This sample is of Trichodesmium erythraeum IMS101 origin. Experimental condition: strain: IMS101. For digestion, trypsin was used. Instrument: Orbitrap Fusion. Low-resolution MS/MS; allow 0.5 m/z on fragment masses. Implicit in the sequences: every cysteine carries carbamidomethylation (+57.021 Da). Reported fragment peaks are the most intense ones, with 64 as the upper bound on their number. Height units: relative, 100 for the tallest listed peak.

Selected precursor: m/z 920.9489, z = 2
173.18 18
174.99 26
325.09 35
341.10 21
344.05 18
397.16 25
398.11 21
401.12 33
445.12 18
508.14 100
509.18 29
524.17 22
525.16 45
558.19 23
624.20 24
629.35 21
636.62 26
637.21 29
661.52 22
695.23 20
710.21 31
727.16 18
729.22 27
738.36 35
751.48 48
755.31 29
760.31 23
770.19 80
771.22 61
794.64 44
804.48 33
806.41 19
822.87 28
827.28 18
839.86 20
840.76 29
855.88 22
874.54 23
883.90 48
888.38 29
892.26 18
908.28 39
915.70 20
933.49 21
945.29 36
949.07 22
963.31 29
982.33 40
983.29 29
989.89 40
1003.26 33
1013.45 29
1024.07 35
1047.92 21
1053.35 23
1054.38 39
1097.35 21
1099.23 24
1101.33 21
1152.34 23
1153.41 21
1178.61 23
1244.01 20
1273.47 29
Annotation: 174.99 is y1 | 508.14 is y4 | 770.19 is y6 | 982.33 is y8 | 1053.35 is y9 | 1152.34 is y10 | 325.09 is b3-H2O | 524.17 is b5-H2O | 525.16 is b5-NH3 | 760.31 is a7 | 509.18 is y4 iso1 | 983.29 is y8 iso1
Candidate peptides:
  QLTQAFVAPDFN[Deamidated]GFER | about even, 60%
Precursor neutral mass: 1839.883 Da